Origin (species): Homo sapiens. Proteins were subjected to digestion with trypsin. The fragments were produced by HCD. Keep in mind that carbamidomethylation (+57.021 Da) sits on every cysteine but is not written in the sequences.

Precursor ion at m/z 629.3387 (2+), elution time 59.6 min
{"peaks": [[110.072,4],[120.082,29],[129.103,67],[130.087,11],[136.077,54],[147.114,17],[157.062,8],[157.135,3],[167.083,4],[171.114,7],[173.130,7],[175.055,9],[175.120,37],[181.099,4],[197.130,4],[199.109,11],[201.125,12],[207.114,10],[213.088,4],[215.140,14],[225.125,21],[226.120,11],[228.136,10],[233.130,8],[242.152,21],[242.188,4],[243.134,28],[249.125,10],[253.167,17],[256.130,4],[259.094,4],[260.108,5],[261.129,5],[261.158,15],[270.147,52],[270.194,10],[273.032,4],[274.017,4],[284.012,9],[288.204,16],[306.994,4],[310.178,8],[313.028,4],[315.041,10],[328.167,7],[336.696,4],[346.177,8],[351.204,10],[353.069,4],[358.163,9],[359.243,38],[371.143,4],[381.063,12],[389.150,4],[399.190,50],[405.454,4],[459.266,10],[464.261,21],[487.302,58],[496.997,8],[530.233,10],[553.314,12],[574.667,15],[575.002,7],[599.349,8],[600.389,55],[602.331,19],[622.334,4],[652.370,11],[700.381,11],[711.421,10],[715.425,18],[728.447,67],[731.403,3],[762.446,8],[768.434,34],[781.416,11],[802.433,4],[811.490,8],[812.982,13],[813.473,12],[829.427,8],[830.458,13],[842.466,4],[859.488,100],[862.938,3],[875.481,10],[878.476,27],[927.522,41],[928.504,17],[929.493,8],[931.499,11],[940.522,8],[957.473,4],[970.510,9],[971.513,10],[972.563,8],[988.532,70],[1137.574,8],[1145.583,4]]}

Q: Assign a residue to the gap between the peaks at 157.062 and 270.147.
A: That is a gap of 113.085, so it matches leucine or isoleucine (L/I) (residue mass 113.084).

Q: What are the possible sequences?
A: (ac)-NIEMQLQAIR
Confidence in the match: 99%

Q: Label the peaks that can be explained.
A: 175.120 is y1 | 288.204 is y2 | 359.243 is y3 | 487.302 is y4 | 600.389 is y5 | 728.447 is y6 | 859.488 is y7 | 988.532 is y8 | 157.062 is b1 | 270.147 is b2 | 399.190 is b3 | 530.233 is b4 | 270.194 is y2-H2O | 711.421 is y6-NH3 | 842.466 is y7-NH3 | 971.513 is y8-NH3 | 242.152 is a2 | 371.143 is EMQ-H2O internal | 389.150 is EMQ internal

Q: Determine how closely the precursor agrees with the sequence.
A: Since the calculated m/z is 629.3346, the error works out to +6.5 ppm.

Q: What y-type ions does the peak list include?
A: y1, y2, y3, y4, y5, y6, y7 and y8.